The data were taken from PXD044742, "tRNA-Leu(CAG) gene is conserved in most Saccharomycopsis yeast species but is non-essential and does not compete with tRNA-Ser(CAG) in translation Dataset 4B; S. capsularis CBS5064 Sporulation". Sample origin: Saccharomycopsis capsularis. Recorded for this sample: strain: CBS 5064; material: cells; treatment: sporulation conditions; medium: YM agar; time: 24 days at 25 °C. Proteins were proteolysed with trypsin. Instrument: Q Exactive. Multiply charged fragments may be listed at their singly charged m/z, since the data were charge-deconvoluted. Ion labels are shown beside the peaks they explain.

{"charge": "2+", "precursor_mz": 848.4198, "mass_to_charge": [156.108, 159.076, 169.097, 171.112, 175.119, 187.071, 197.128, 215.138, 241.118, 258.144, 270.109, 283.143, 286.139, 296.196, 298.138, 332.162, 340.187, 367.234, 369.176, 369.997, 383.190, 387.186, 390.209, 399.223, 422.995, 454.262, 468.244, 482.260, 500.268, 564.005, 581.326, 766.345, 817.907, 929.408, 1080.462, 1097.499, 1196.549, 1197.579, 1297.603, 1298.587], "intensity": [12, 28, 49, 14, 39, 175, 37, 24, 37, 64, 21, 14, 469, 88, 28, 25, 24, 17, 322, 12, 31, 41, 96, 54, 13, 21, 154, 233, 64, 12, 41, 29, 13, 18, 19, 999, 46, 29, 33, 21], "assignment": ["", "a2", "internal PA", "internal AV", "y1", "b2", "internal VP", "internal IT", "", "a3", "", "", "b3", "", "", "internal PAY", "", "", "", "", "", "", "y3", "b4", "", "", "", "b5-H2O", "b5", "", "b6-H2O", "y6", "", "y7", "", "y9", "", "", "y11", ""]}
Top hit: DAVITVPAYFNDSQR
Assignment confidence: confident
PTMs: none
Monoisotopic mass: 1694.8264 Da
Matched intensity: 72%
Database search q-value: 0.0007
Stretches of unproven order: D1-A2, P7-A8, F10-D12, S13-Q14